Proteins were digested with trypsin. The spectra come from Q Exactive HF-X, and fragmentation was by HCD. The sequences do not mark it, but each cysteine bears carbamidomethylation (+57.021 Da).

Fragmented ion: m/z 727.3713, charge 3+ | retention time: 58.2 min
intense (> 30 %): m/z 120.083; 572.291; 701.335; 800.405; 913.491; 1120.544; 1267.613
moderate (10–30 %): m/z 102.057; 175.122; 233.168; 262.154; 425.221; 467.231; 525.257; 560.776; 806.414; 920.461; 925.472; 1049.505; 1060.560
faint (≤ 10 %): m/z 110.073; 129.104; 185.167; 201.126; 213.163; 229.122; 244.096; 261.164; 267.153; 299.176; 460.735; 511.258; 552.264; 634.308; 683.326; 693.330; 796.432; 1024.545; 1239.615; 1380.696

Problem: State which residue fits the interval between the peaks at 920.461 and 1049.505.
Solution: The residue mass of glutamate (E) is 129.043, which matches the gap of 129.044.

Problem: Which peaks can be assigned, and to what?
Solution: y1 at 175.122; y2 at 262.154; y3 at 425.221; y4 at 572.291; y5 at 701.335; y6 at 800.405; y7 at 913.491; y8 at 1060.560; b4 at 467.231; b6 at 693.330; b7 at 806.414; b8 at 920.461; b8^2 at 460.735; b9 at 1049.505; b9^2 at 525.257; b10 at 1120.544; b10^2 at 560.776; b11 at 1267.613; b11^2 at 634.308; b12 at 1380.696; y5-H2O at 683.326; b10-NH3^2 at 552.264; a11 at 1239.615; int. IV-CO at 185.167; int. VE-CO at 201.126; int. IV at 213.163; int. VE at 229.122; int. FI-CO at 233.168; int. NE at 244.096; int. FI at 261.164; Imm-E at 102.057; Imm-H at 110.073; Imm-F at 120.083

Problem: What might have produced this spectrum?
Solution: SELHPEINEAFIVEFYSR [almost certain]

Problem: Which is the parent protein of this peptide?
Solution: Small ribosomal subunit protein uS4 (rpsD, A0A1D2KMZ7, Brochothrix thermosphacta), residues 183 to 200.

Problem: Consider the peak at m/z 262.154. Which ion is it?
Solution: The peak at m/z 262.154 is the ion y2, which here means the last 2 residues (SR), charge 1+.

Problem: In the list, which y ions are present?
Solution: y1, y2, y3, y4, y5, y6, y7 and y8.

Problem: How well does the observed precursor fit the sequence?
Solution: The theoretical value, m/z 727.3601, yields a relative error of +15.3 ppm.